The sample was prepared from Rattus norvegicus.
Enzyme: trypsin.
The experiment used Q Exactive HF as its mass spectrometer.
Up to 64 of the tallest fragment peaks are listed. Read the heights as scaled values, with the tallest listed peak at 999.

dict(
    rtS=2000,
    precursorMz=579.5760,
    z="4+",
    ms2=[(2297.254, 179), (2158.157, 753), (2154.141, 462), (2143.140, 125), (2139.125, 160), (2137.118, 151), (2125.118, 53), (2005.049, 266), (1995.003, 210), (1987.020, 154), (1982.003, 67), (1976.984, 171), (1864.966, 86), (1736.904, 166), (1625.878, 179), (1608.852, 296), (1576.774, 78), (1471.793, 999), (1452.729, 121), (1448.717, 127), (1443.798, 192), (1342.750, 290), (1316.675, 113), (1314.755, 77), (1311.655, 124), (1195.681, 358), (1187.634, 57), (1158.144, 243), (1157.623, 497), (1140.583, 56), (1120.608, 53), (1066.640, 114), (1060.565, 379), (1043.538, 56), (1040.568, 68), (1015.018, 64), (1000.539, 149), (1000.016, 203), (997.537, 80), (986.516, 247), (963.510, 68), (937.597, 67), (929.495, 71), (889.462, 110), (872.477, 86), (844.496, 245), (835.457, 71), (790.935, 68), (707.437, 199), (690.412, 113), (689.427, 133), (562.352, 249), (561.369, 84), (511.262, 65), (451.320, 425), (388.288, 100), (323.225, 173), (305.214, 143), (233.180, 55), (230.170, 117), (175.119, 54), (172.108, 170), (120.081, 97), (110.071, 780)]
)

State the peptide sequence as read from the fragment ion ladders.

For the precursor at m/z 579.5760 in charge state 4+, the neutral mass is 2314.275 Da.

y series, C-terminal end first, starting from the mass of water plus a proton (19.018):
y1 451.320: +432.302 = K(+304.21)
y3 707.437: +256.117 = a mass that would fit Q + Q
y4 844.496: +137.059 = H
y6 1120.608: +276.112 = possibly E + F
Going from the last y ion to the whole peptide (MH+): 1194.67 = a stretch of undetermined residues

b ions: N-terminus first, starting mass one proton (1.007):
b? 937.597: +936.590 = a stretch of undetermined residues
b? 1066.640: +129.043 = E
b? 1195.681: +129.041 = E
b? 1342.750: +147.069 = F
b? 1471.793: +129.043 = E
b? 1608.852: +137.059 = H
b? 1736.904: +128.052 = Q
b? 1864.966: +128.062 = Q
End of the b ladder to MH+ - H2O: 432.31 = K(+304.21)

Reading, N- to C-terminus: <936.590>EEFEHQQK(tmtpro) (unresolved stretches are given as masses).

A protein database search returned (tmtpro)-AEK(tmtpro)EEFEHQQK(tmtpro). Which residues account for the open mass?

936.590: (tmtpro)-AEK(tmtpro), 936.589 by calculation
Total: 2314.274 Da calculated, 2314.275 Da from the precursor.

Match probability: 99%
Fragment ions:
m/z 451.320: y1
m/z 707.437: y3
m/z 844.496: y4
m/z 1120.608: y6
m/z 937.597: b3
m/z 1066.640: b4
m/z 1195.681: b5
m/z 1342.750: b6
m/z 1471.793: b7
m/z 1608.852: b8
m/z 1736.904: b9
m/z 1864.966: b10
m/z 561.369: y2-H2O
m/z 562.352: y2-NH3
m/z 689.427: y3-H2O
m/z 690.412: y3-NH3
m/z 1314.755: a6
m/z 1443.798: a7
m/z 1158.144: p(2+)
m/z 110.071: imm H
m/z 120.081: imm F
m/z 305.214: intact tag